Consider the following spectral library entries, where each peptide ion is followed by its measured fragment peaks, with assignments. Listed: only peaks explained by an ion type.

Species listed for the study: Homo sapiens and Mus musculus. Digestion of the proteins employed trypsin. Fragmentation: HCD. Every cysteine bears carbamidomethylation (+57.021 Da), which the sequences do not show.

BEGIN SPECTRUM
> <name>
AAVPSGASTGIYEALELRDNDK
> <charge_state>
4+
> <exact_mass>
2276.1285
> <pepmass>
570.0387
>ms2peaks
115.087[325] (a2),129.102[858] (y1-H2O),130.086[311] (y1-NH3),136.076[999] (Y immonium),143.081[510] (b2),
147.112[619] (y1),242.113[224] (internal PSG),242.150[352] (b3),313.151[301] (internal PSGA),376.186[106] (y3),
501.769[117] (y8++),537.282[248] (y9++),552.278[118] (y21++++),554.283[113] (b7),592.801[130] (y10-H2O++),
601.806[351] (y10++),679.333[235] (y19+++),683.336[583] (y11++),739.880[115] (y12++),740.382[134] (y12++ M+1),
760.389[227] (y6),768.389[165] (y13++),768.891[197] (y13++ M+1),781.384[147] (b10-H2O),862.430[114] (y15++),
889.436[272] (y7),926.446[142] (y17++),969.970[212] (y18++),1002.520[242] (y8),1073.566[216] (y9),
1365.652[157] (y11)
END SPECTRUM
Est. probability: 0.99

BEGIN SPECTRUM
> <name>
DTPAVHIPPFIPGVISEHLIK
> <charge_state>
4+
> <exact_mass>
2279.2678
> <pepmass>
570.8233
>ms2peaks
110.071[474] (H immonium),120.080[776] (F immonium),129.102[441] (y1-H2O),130.086[214] (y1-NH3),147.113[318] (y1),
187.144[222] (y3++),189.087[999] (a2),217.082[470] (b2),254.150[288] (internal PGV),260.197[107] (y2),
268.165[104] (internal PAV),364.887[177] (y10+++),405.226[337] (internal PAVH),455.268[182] (internal IPPF),467.226[95] (internal ISEH),
518.306[643] (internal PAVHI),546.825[801] (y10++),621.294[118] (b6),708.405[207] (y6-H2O),726.416[510] (y6),
773.961[313] (y14++),839.497[430] (y7),938.568[130] (y8),995.582[170] (y9),1092.636[679] (y10)
END SPECTRUM
Est. probability: 0.99